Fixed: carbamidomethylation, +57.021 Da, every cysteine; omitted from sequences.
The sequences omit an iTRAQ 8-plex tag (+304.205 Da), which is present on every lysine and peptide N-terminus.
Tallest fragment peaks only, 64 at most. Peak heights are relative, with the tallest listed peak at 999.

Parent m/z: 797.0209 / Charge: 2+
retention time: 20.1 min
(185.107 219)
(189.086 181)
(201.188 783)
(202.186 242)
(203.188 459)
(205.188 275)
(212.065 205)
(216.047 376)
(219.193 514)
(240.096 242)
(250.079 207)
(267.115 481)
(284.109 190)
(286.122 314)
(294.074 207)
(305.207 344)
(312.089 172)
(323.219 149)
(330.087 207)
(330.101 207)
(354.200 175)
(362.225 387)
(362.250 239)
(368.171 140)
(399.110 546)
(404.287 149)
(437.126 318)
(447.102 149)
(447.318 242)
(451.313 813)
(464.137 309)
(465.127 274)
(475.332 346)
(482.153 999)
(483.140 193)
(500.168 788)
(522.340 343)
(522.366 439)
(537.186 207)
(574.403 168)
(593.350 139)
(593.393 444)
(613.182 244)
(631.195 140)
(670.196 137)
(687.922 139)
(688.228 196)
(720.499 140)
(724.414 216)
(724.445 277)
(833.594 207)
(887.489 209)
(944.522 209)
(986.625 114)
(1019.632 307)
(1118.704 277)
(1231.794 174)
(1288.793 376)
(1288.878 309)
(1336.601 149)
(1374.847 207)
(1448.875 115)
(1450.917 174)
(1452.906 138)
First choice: GLVGEIIKR
Posterior probability: 0.85
Close rivals: none close
Mods: only the fixed ones
Intensity explained: 10%
Bonds covered: 6 of 8
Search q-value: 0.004
Stretches of unproven order: G4-E5, K8-R9
Annotated peaks: 362.23 -> b1, 447.32 -> a2, 720.50 -> y3, 833.59 -> y4, 986.63 -> b7, 1019.63 -> y6, 1118.70 -> y7, 1231.79 -> y8

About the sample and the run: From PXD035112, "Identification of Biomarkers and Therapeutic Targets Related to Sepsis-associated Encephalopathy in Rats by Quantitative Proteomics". Source species: Rattus norvegicus. Experimental condition: strain: Sprague-Dawley; material: whole brain tissue; time: 24 h after surgery; mixed groups: cecal ligation and puncture sepsis and sham surgery. Digestion was done with trypsin. Data acquired on TripleTOF 5600.